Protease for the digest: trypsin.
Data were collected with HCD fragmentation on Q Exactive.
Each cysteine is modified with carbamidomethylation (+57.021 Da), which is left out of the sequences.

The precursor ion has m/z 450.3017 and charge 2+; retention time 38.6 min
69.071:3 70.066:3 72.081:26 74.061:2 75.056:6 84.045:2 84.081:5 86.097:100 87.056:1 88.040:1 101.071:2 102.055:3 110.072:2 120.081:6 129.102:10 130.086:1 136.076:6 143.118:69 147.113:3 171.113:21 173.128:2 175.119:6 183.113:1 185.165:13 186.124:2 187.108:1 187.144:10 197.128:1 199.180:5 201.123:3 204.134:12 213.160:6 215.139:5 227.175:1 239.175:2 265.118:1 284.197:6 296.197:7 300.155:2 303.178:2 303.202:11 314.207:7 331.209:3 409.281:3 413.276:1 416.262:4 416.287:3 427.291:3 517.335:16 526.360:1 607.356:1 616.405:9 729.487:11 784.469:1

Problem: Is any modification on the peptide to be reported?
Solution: Nope.

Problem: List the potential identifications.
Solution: GILVTLVGK
Confidence in the match: firm, 99%
Alternatives: none close

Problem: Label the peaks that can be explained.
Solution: 86.097 (imm L/I), 143.118 (a2), 72.081 (imm V), 171.113 (b2), 517.335 (y5), 185.165 (int(LV-CO)), 204.134 (y2), 303.202 (y3), 729.487 (y7), 187.144 (int(TL-CO)), 129.102 (y1-H2O), 616.405 (y6), 314.207 (int(LVT)), 296.197 (int(LVT-H2O)), 284.197 (b3), 213.160 (int(LV)), 215.139 (int(TL)), 199.180 (int(IL-CO)), 84.081 (imm K-NH3), 416.287 (y4), 147.113 (y1), 427.291 (int(ILVT)), 201.123 (int(VT)), 74.061 (imm T), 186.124 (y2-H2O), 173.128 (int(VT-CO)), 227.175 (int(IL)), 130.086 (y1-NH3), 413.276 (y8-NH3++), 183.113 (int(VT-H2O)), 197.128 (int(TL-H2O)), 187.108 (y2-NH3)

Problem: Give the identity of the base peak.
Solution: m/z 86.097 is assigned as imm L/I, that is, the immonium ion of leucine or isoleucine.

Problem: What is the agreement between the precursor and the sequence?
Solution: m/z calculated: 450.2999. Resulting error: +4.1 ppm.

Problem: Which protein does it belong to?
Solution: CO-methylating acetyl-CoA synthase (TEPIRE1_0613, F4LVQ2, Tepidanaerobacter acetatoxydans), residues 159 to 167.

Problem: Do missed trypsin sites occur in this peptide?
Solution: Zero.